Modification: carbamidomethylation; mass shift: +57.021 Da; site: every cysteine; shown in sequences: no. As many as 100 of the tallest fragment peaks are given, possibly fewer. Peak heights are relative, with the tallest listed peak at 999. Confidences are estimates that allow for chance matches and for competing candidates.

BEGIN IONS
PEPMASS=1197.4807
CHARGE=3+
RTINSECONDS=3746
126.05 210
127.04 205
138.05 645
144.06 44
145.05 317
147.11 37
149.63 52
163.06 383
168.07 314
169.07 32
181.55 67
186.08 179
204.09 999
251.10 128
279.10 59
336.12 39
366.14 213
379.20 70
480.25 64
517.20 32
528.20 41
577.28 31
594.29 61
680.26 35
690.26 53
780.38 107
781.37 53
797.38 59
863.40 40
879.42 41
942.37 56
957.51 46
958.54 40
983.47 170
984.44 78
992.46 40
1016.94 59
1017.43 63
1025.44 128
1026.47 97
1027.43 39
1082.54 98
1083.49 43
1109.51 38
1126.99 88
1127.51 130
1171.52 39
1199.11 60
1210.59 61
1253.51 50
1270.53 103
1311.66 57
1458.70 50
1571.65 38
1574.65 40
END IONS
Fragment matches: HexNAc oxonium = 204.09, HexNAc fragment oxonium = 138.05, HexNAc-2H2O oxonium = 168.07, HexHexNAc oxonium = 366.14, HexNAc-H2O oxonium = 186.08, a2 = 251.10, Y0^2 = 1025.44, y6 = 780.38, b11 = 1270.53, Y1^2 = 1126.99, y3 = 379.20, y4 = 480.25, y5 = 594.29, b2 = 279.10, b11-NH3 = 1253.51, HexNAc fragment oxonium = 144.06, b3 = 336.12, y1 = 147.11, b6 = 680.26
Best match: DYGSQEDFTQVWN[Glycan:HexNAc2Hex7]TTMK
Confidence: fairly high, 90%
Formula: C147H224N24O77S; Share of listed intensity explained: 53%; Cleavages seen: 8 of 16; From protein: Tetraspanin-1 (TSPAN1, O60635); Species: Homo sapiens; Residues the ladder does not order: D1-Y2, S4-E6, D7-V11, T15-M16

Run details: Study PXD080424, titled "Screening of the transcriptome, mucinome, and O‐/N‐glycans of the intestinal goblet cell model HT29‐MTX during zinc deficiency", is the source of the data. In terms of species, the sample is from Homo sapiens. Peptides were generated by digestion with trypsin. Instrument: Orbitrap Eclipse, HCD.